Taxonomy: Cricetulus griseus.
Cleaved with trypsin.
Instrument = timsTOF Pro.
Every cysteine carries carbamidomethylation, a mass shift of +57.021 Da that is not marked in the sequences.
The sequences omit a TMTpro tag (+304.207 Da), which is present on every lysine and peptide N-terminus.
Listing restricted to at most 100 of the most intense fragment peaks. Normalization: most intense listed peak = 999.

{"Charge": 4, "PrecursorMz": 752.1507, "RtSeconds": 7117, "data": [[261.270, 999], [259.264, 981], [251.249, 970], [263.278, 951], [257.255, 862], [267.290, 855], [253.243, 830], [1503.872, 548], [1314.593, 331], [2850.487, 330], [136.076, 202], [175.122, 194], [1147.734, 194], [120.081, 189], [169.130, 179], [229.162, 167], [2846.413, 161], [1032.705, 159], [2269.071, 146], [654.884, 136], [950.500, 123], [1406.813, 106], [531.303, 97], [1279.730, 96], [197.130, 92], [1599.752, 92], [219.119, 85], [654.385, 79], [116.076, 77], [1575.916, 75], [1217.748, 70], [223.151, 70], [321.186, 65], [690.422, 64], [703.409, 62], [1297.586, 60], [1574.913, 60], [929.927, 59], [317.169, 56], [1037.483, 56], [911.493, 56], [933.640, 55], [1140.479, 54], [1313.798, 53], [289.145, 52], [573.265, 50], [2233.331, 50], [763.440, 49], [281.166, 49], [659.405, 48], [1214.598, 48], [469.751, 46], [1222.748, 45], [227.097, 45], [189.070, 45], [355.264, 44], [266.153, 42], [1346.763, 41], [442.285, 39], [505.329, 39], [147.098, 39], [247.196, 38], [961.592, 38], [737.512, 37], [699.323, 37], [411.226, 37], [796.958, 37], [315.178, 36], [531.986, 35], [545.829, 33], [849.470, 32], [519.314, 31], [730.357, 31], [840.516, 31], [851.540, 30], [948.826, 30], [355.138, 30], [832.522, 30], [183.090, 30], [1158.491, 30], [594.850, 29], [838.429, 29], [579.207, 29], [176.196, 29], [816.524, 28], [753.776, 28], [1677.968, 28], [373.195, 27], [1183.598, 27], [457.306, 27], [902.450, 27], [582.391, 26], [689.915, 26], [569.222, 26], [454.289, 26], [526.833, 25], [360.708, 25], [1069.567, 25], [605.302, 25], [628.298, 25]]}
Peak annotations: 120.081 imm(F) | 136.076 imm(Y) | 175.122 y1 | 266.153 y4^2+ | 531.303 y4 | 654.385 b6^2+ | 730.357 y6-17 | 737.512 b1 | 796.958 b9^2+ | 929.927 y15^2+ | 933.640 b3 | 1032.705 b4 | 1147.734 b5 | 1297.586 y10-17 | 1314.593 y10 | 1406.813 b7 | 1574.913 b9-18 | 1575.916 b9-17 | 1599.752 y13 | 2269.071 y19
Best hit: KPVVDCVVSVPCFYTDAERR
Estimated probability: 0.99
Chemical formula: C120[13C]14H215N31[15N]4O38S2
Precursor error: -0.8 ppm
Share of listed intensity explained: 17%
Backbone bonds with an ion: 10 of 19
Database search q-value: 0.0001
Neutral mass: 3004.574 Da
Residues the ladder does not order: P2-V3, V8-S9, P11-D16, A17-R19